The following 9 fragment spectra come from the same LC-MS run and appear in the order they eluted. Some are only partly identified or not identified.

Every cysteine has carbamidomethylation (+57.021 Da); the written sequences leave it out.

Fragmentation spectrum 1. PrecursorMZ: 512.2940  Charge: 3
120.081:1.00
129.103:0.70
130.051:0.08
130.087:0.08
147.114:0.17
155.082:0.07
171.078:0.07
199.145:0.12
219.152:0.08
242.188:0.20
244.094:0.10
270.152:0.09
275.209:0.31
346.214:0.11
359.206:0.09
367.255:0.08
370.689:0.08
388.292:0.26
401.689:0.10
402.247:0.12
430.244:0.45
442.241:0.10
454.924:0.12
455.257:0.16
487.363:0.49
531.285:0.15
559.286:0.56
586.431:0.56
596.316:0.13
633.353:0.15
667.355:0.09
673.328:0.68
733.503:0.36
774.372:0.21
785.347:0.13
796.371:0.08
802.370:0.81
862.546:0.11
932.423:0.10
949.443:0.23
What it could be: {"RTTAENEFVVLKK": "confident, 99%"}
Identified fragments:
120.081:1.00 [imm. F]
129.103:0.70 [y1-H2O]
130.051:0.08 [unknown]
130.087:0.08 [y1-NH3]
147.114:0.17 [y1]
155.082:0.07 [unknown]
171.078:0.07 [unknown]
199.145:0.12 [internal VV]
219.152:0.08 [unknown]
242.188:0.20 [internal LK]
244.094:0.10 [internal EN]
270.152:0.09 [unknown]
275.209:0.31 [y2]
346.214:0.11 [internal FVV]
359.206:0.09 [b3]
367.255:0.08 [y6^2+]
370.689:0.08 [unknown]
388.292:0.26 [y3]
401.689:0.10 [b7^2+]
402.247:0.12 [a4]
430.244:0.45 [b4]
442.241:0.10 [unknown]
454.924:0.12 [unknown]
455.257:0.16 [unknown]
487.363:0.49 [y4]
531.285:0.15 [unknown]
559.286:0.56 [b5]
586.431:0.56 [y5]
596.316:0.13 [unknown]
633.353:0.15 [unknown]
667.355:0.09 [unknown]
673.328:0.68 [b6]
733.503:0.36 [y6]
774.372:0.21 [unknown]
785.347:0.13 [b7-NH3]
796.371:0.08 [unknown]
802.370:0.81 [b7]
862.546:0.11 [y7]
932.423:0.10 [b8-NH3]
949.443:0.23 [b8]

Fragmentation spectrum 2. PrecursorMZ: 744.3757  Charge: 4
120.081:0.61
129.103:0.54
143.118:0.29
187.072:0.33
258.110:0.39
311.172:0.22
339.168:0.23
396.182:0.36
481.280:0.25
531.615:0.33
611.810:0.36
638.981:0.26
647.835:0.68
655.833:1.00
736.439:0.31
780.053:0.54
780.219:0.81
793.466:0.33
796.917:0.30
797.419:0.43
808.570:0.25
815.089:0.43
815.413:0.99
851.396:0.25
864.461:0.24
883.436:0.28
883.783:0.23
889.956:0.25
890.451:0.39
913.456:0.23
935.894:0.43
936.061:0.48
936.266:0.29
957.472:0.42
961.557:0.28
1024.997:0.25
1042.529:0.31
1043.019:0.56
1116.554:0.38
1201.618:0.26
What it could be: {"GEPGDAGAKGDAGPPGPAGATGPAGPAGPIGAPGPK": "tentative, 60%"}
Identified fragments:
120.081:0.61 [unknown]
129.103:0.54 [y1-H2O]
143.118:0.29 [unknown]
187.072:0.33 [b2]
258.110:0.39 [unknown]
311.172:0.22 [unknown]
339.168:0.23 [unknown]
396.182:0.36 [unknown]
481.280:0.25 [y11^2+]
531.615:0.33 [unknown]
611.810:0.36 [unknown]
638.981:0.26 [unknown]
647.835:0.68 [unknown]
655.833:1.00 [unknown]
736.439:0.31 [y8]
780.053:0.54 [unknown]
780.219:0.81 [unknown]
793.466:0.33 [y9]
796.917:0.30 [unknown]
797.419:0.43 [unknown]
808.570:0.25 [unknown]
815.089:0.43 [unknown]
815.413:0.99 [unknown]
851.396:0.25 [unknown]
864.461:0.24 [unknown]
883.436:0.28 [unknown]
883.783:0.23 [unknown]
889.956:0.25 [unknown]
890.451:0.39 [unknown]
913.456:0.23 [unknown]
935.894:0.43 [unknown]
936.061:0.48 [unknown]
936.266:0.29 [unknown]
957.472:0.42 [unknown]
961.557:0.28 [y11]
1024.997:0.25 [unknown]
1042.529:0.31 [unknown]
1043.019:0.56 [unknown]
1116.554:0.38 [unknown]
1201.618:0.26 [unknown]

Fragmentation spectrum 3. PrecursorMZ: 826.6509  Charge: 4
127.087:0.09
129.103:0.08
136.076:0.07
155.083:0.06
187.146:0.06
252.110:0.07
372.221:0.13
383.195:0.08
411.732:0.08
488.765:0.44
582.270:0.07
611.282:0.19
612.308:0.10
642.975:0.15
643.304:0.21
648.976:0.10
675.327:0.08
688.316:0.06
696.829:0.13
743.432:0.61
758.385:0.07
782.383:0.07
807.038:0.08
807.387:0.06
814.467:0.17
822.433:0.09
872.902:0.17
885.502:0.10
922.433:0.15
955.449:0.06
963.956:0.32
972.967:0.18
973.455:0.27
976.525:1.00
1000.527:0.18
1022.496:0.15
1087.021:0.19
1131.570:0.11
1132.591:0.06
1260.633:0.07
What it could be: {"NHEEELKSFRGASSGDVTVEMDAAPGIDLTK": "fairly confident, 90%"}
Identified fragments:
127.087:0.09 [internal PG-CO]
129.103:0.08 [y1-H2O]
136.076:0.07 [unknown]
155.083:0.06 [internal PG]
187.146:0.06 [unknown]
252.110:0.07 [b2]
372.221:0.13 [y7^2+]
383.195:0.08 [internal PGID]
411.732:0.08 [unknown]
488.765:0.44 [unknown]
582.270:0.07 [b16^3+]
611.282:0.19 [unknown]
612.308:0.10 [unknown]
642.975:0.15 [unknown]
643.304:0.21 [unknown]
648.976:0.10 [b18^3+]
675.327:0.08 [unknown]
688.316:0.06 [unknown]
696.829:0.13 [unknown]
743.432:0.61 [y7]
758.385:0.07 [unknown]
782.383:0.07 [unknown]
807.038:0.08 [b22^3+]
807.387:0.06 [unknown]
814.467:0.17 [y8]
822.433:0.09 [unknown]
872.902:0.17 [b16^2+]
885.502:0.10 [y9]
922.433:0.15 [b17^2+]
955.449:0.06 [unknown]
963.956:0.32 [b18-H2O^2+]
972.967:0.18 [b18^2+]
973.455:0.27 [unknown]
976.525:1.00 [unknown]
1000.527:0.18 [y10]
1022.496:0.15 [b19^2+]
1087.021:0.19 [b20^2+]
1131.570:0.11 [y11]
1132.591:0.06 [unknown]
1260.633:0.07 [y12]

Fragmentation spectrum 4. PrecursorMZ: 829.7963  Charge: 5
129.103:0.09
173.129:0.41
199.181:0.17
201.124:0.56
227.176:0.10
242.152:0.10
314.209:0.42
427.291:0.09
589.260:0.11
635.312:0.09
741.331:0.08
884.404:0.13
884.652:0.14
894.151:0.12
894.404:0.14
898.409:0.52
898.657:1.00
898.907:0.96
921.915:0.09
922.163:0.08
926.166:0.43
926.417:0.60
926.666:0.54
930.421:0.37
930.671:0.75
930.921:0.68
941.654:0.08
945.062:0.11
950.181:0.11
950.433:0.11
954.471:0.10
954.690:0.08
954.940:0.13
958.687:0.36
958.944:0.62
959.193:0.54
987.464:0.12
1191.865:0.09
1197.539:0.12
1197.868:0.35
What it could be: {"SLILQGSNEIEIRSEGNSRFTYGATEDGCTSHTGSWGK": "tentative, 60%"}
Identified fragments:
129.103:0.09 [y1-H2O]
173.129:0.41 [a2]
199.181:0.17 [unknown]
201.124:0.56 [b2]
227.176:0.10 [unknown]
242.152:0.10 [unknown]
314.209:0.42 [b3]
427.291:0.09 [b4]
589.260:0.11 [y11^2+]
635.312:0.09 [y6]
741.331:0.08 [unknown]
884.404:0.13 [unknown]
884.652:0.14 [unknown]
894.151:0.12 [unknown]
894.404:0.14 [unknown]
898.409:0.52 [unknown]
898.657:1.00 [unknown]
898.907:0.96 [unknown]
921.915:0.09 [unknown]
922.163:0.08 [unknown]
926.166:0.43 [unknown]
926.417:0.60 [unknown]
926.666:0.54 [unknown]
930.421:0.37 [unknown]
930.671:0.75 [unknown]
930.921:0.68 [unknown]
941.654:0.08 [unknown]
945.062:0.11 [unknown]
950.181:0.11 [unknown]
950.433:0.11 [unknown]
954.471:0.10 [unknown]
954.690:0.08 [unknown]
954.940:0.13 [unknown]
958.687:0.36 [unknown]
958.944:0.62 [unknown]
959.193:0.54 [unknown]
987.464:0.12 [unknown]
1191.865:0.09 [unknown]
1197.539:0.12 [y33^3+]
1197.868:0.35 [y33^3+ iso1]

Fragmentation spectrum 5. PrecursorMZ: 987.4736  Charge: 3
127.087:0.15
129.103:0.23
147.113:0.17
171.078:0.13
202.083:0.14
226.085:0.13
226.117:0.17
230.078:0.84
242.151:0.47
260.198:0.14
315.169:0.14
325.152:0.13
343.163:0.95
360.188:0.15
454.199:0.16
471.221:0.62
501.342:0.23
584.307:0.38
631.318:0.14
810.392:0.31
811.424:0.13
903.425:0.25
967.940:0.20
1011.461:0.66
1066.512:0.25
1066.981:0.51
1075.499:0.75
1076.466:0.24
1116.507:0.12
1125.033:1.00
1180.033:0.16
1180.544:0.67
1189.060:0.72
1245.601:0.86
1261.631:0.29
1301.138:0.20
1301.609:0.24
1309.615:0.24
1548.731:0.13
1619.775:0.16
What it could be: {"NDLQLQVQSEADATADAEERCDQLIK": "confident, 99%"}
Identified fragments:
127.087:0.15 [unknown]
129.103:0.23 [y1-H2O]
147.113:0.17 [y1]
171.078:0.13 [unknown]
202.083:0.14 [a2]
226.085:0.13 [unknown]
226.117:0.17 [unknown]
230.078:0.84 [b2]
242.151:0.47 [internal LQ]
260.198:0.14 [y2]
315.169:0.14 [a3]
325.152:0.13 [b3-H2O]
343.163:0.95 [b3]
360.188:0.15 [unknown]
454.199:0.16 [b4-NH3]
471.221:0.62 [b4]
501.342:0.23 [y4]
584.307:0.38 [b5]
631.318:0.14 [y10^2+]
810.392:0.31 [y14^2+]
811.424:0.13 [b7]
903.425:0.25 [y16^2+]
967.940:0.20 [y17^2+]
1011.461:0.66 [y18^2+]
1066.512:0.25 [unknown]
1066.981:0.51 [y19-NH3^2+]
1075.499:0.75 [y19^2+]
1076.466:0.24 [unknown]
1116.507:0.12 [y20-NH3^2+]
1125.033:1.00 [y20^2+]
1180.033:0.16 [unknown]
1180.544:0.67 [y21-NH3^2+]
1189.060:0.72 [y21^2+]
1245.601:0.86 [y22^2+]
1261.631:0.29 [y10]
1301.138:0.20 [unknown]
1301.609:0.24 [unknown]
1309.615:0.24 [y23^2+]
1548.731:0.13 [y13]
1619.775:0.16 [y14]

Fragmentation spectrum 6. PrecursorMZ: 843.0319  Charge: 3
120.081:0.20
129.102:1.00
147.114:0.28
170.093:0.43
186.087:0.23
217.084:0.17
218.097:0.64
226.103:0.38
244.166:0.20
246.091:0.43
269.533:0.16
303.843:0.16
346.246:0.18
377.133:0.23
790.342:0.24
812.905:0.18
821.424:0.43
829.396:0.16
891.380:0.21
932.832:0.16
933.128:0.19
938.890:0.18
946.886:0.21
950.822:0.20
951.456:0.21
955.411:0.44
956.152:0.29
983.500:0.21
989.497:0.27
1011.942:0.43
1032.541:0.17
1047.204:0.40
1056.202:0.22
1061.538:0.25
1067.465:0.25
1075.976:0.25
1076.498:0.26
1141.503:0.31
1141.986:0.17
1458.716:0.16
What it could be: {"NMMQIQSDNQYRADYDEFMK": "fairly confident, 90%"}
Identified fragments:
120.081:0.20 [imm. F]
129.102:1.00 [y1-H2O]
147.114:0.28 [y1]
170.093:0.43 [unknown]
186.087:0.23 [unknown]
217.084:0.17 [unknown]
218.097:0.64 [a2]
226.103:0.38 [unknown]
244.166:0.20 [unknown]
246.091:0.43 [b2]
269.533:0.16 [unknown]
303.843:0.16 [unknown]
346.246:0.18 [unknown]
377.133:0.23 [b3]
790.342:0.24 [y12^2+]
812.905:0.18 [unknown]
821.424:0.43 [unknown]
829.396:0.16 [unknown]
891.380:0.21 [y14^2+]
932.832:0.16 [unknown]
933.128:0.19 [unknown]
938.890:0.18 [unknown]
946.886:0.21 [y15-NH3^2+]
950.822:0.20 [unknown]
951.456:0.21 [unknown]
955.411:0.44 [y15^2+]
956.152:0.29 [unknown]
983.500:0.21 [unknown]
989.497:0.27 [unknown]
1011.942:0.43 [y16^2+]
1032.541:0.17 [unknown]
1047.204:0.40 [unknown]
1056.202:0.22 [unknown]
1061.538:0.25 [unknown]
1067.465:0.25 [y17-NH3^2+]
1075.976:0.25 [y17^2+]
1076.498:0.26 [unknown]
1141.503:0.31 [y18^2+]
1141.986:0.17 [unknown]
1458.716:0.16 [unknown]

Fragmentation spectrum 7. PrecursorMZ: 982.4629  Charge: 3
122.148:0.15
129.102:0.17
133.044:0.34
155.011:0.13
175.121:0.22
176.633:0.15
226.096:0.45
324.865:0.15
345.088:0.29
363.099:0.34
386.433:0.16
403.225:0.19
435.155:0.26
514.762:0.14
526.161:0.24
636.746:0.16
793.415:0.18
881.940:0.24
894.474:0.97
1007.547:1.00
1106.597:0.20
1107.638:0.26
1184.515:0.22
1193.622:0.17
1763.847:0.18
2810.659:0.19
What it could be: {"DSCYLTWKEPEDNGGSVITNYIVER": "fairly confident, 90%"}
Identified fragments:
122.148:0.15 [unknown]
129.102:0.17 [unknown]
133.044:0.34 [imm. C(cam)]
155.011:0.13 [unknown]
175.121:0.22 [y1]
176.633:0.15 [unknown]
226.096:0.45 [unknown]
324.865:0.15 [unknown]
345.088:0.29 [b3-H2O]
363.099:0.34 [b3]
386.433:0.16 [unknown]
403.225:0.19 [y3]
435.155:0.26 [unknown]
514.762:0.14 [unknown]
526.161:0.24 [b4]
636.746:0.16 [unknown]
793.415:0.18 [y6]
881.940:0.24 [y16^2+]
894.474:0.97 [y7]
1007.547:1.00 [y8]
1106.597:0.20 [unknown]
1107.638:0.26 [unknown]
1184.515:0.22 [unknown]
1193.622:0.17 [unknown]
1763.847:0.18 [unknown]
2810.659:0.19 [unknown]

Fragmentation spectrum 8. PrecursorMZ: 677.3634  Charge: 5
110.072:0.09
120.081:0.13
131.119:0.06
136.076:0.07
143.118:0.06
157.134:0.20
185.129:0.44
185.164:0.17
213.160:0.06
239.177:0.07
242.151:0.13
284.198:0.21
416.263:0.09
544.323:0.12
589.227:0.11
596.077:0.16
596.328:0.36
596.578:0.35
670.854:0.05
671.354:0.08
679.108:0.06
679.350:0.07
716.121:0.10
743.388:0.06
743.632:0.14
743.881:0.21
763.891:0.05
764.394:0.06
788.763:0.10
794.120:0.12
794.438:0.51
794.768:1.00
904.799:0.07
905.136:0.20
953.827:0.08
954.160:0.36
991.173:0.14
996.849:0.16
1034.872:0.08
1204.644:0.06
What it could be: {"IAVIQFSEDPRVEFLLNAHSTKDEVQAAVR": "tentative, 60%"}
Identified fragments:
110.072:0.09 [imm. H]
120.081:0.13 [imm. F]
131.119:0.06 [unknown]
136.076:0.07 [unknown]
143.118:0.06 [unknown]
157.134:0.20 [a2]
185.129:0.44 [b2]
185.164:0.17 [unknown]
213.160:0.06 [unknown]
239.177:0.07 [unknown]
242.151:0.13 [internal AAV]
284.198:0.21 [b3]
416.263:0.09 [y4]
544.323:0.12 [y5]
589.227:0.11 [unknown]
596.077:0.16 [unknown]
596.328:0.36 [unknown]
596.578:0.35 [unknown]
670.854:0.05 [y12^2+]
671.354:0.08 [y12^2+ iso1]
679.108:0.06 [unknown]
679.350:0.07 [unknown]
716.121:0.10 [unknown]
743.388:0.06 [unknown]
743.632:0.14 [unknown]
743.881:0.21 [unknown]
763.891:0.05 [unknown]
764.394:0.06 [unknown]
788.763:0.10 [unknown]
794.120:0.12 [unknown]
794.438:0.51 [unknown]
794.768:1.00 [unknown]
904.799:0.07 [unknown]
905.136:0.20 [unknown]
953.827:0.08 [unknown]
954.160:0.36 [unknown]
991.173:0.14 [unknown]
996.849:0.16 [unknown]
1034.872:0.08 [unknown]
1204.644:0.06 [unknown]

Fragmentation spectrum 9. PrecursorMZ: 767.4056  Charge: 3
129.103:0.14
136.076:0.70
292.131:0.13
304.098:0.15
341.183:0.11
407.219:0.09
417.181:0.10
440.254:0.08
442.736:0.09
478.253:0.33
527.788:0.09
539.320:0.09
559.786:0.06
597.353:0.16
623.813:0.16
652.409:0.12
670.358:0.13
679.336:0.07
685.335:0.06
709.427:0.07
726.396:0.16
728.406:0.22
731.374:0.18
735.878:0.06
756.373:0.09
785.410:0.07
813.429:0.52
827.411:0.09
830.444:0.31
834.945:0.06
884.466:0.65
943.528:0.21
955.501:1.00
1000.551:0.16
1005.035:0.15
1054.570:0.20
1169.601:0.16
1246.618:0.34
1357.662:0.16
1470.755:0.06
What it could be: {"AGYPDKVVIGMDVAASEFFRK": "fairly confident, 90%"}
Identified fragments:
129.103:0.14 [y1-H2O]
136.076:0.70 [imm. Y]
292.131:0.13 [b3]
304.098:0.15 [internal GMD]
341.183:0.11 [internal PDK]
407.219:0.09 [y6^2+]
417.181:0.10 [internal IGMD]
440.254:0.08 [internal PDKV]
442.736:0.09 [y7^2+]
478.253:0.33 [y8^2+]
527.788:0.09 [y9^2+]
539.320:0.09 [internal PDKVV]
559.786:0.06 [unknown]
597.353:0.16 [y4]
623.813:0.16 [b12^2+]
652.409:0.12 [internal PDKVVI]
670.358:0.13 [y18^3+]
679.336:0.07 [y12^2+]
685.335:0.06 [unknown]
709.427:0.07 [unknown]
726.396:0.16 [y5]
728.406:0.22 [unknown]
731.374:0.18 [b7]
735.878:0.06 [y13^2+]
756.373:0.09 [unknown]
785.410:0.07 [y14^2+]
813.429:0.52 [y6]
827.411:0.09 [unknown]
830.444:0.31 [b8]
834.945:0.06 [y15^2+]
884.466:0.65 [y7]
943.528:0.21 [b9]
955.501:1.00 [y8]
1000.551:0.16 [b10]
1005.035:0.15 [y18^2+]
1054.570:0.20 [y9]
1169.601:0.16 [y10]
1246.618:0.34 [b12]
1357.662:0.16 [y12]
1470.755:0.06 [y13]

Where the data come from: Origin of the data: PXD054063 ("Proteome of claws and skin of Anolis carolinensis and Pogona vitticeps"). Species in the dataset: Anolis carolinensis and Pogona vitticeps. The protease here was trypsin. How were the spectra acquired? On Orbitrap Exploris 480, using HCD.